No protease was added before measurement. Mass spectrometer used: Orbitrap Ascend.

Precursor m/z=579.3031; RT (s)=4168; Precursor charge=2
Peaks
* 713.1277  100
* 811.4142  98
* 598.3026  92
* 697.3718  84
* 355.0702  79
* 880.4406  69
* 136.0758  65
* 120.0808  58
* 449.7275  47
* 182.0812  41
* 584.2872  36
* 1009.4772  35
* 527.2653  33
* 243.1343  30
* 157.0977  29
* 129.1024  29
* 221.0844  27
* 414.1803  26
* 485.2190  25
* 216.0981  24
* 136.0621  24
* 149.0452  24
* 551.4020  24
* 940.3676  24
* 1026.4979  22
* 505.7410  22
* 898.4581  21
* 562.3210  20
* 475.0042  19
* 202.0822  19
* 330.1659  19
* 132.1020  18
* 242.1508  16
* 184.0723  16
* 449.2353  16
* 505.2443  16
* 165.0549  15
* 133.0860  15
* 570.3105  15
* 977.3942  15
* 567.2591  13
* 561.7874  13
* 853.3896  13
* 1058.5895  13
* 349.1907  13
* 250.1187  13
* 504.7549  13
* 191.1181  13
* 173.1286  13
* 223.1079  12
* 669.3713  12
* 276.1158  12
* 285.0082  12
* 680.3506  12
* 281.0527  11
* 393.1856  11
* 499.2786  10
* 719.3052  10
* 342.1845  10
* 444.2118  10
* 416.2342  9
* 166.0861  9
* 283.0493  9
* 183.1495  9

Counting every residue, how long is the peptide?
11 residues long.

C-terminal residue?
L/I, leucine or isoleucine.

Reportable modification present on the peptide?
No, none to report.

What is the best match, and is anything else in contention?
IPMGQAVNSQL, probability 0.98

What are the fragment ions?
132.1020 y(1) | 342.1845 b(3) | 527.2653 b(5) | 598.3026 b(6) | 697.3718 b(7) | 811.4142 b(8) | 1026.4979 b(10) | 242.1508 y(2)-H2O | 243.1343 y(2)-NH3 | 330.1659 y(3)-NH3 | 444.2118 y(4)-NH3 | 680.3506 b(7)-NH3 | 880.4406 b(9)-H2O | 1009.4772 b(10)-NH3 | 183.1495 a(2) | 570.3105 a(6) | 669.3713 a(7) | 414.1803 internal PMGQ | 485.2190 internal PMGQA | 584.2872 internal PMGQAV

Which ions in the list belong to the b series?
b3, b5, b6, b7, b8 and b10.

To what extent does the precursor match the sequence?
The calculated m/z is 579.3028, so the error is +0.5 ppm.